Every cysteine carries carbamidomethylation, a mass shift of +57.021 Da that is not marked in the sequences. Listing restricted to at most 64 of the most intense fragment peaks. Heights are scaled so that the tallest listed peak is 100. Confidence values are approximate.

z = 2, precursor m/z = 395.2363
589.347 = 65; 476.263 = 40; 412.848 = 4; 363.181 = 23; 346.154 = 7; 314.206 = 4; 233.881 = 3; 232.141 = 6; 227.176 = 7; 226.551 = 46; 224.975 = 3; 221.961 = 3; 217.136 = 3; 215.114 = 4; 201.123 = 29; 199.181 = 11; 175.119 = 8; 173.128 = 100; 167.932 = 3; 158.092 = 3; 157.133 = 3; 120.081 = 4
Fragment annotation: 175.119 -> y1 +R, 232.141 -> y2 +G, 363.181 -> y3 +M, 476.263 -> y4 +I, 589.347 -> y5 +L, 201.123 -> b2 +SL, 314.206 -> b3 +L, 158.092 -> y1-NH3, 215.114 -> y2-NH3, 346.154 -> y3-NH3, 173.128 -> a2, 199.181 -> internal LL-CO, 227.176 -> internal LL
Candidate peptides:
1) SLLIMGR	50%
2) SLLLMGR	50%
Leucine and isoleucine cannot be told apart here.
Measured neutral mass: 788.458 Da

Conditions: Taxon: Fomitopsis pinicola. The proteins had been digested by trypsin. Mass spectrometer: Orbitrap Exploris 480.